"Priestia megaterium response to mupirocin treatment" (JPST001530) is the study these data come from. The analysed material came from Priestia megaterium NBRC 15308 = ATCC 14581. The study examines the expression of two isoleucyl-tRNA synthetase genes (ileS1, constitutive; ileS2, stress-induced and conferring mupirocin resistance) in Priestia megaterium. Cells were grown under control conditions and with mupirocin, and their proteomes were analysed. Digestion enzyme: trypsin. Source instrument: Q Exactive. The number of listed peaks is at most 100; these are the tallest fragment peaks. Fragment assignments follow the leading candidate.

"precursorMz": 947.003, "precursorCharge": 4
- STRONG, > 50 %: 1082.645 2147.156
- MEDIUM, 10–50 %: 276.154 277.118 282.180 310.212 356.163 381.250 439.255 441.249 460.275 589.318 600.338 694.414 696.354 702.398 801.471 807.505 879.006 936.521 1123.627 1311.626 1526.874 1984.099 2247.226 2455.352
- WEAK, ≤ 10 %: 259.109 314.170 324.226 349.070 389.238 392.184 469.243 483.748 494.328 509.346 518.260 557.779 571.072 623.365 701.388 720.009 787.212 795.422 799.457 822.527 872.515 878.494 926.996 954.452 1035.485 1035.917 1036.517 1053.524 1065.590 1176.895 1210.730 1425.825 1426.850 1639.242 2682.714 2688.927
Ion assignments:
b2-H2O: 259.109
y2: 276.154
b2: 277.118
internal PLA: 282.180
internal PLV: 310.212
internal IEA: 314.170
internal PIL: 324.226
b3-H2O: 356.163
internal PLAV: 381.250
y3: 389.238
internal PILD: 439.255
y4: 460.275
b4-H2O: 469.243
y5: 589.318
b5: 600.338
internal PILDQE: 696.354
internal PLVYLD: 701.388
y6: 702.398
y15++: 799.457
y7: 801.471
y8: 872.515
y17++: 878.494
y18-H2O++: 926.996
b8-H2O: 954.452
b9-H2O: 1053.524
y10: 1082.645
y21++: 1123.627
y11: 1210.730
b12-H2O: 1311.626
y13: 1425.825
y14: 1526.874
y19: 1984.099
y20: 2147.156
ID: EFPILDQEVNGSPLVYLDSAATSQKPLAVIEAIEK [confident]
Modifications: none | Molecular formula: C171H274N40O56 | Calculated mass: 3783.9822 Da | Intensity explained: 70% | Bonds covered: 18 of 34 | From protein: Cysteine desulfurase (sufS, A0A0B6AF40) | Measured neutral mass: 3783.983 Da | Order not shown by the fragments: E1-F2, P3-L5, D6-L14, L17-D18, S19-A20, S23-Q24, P26-L27, E34-K35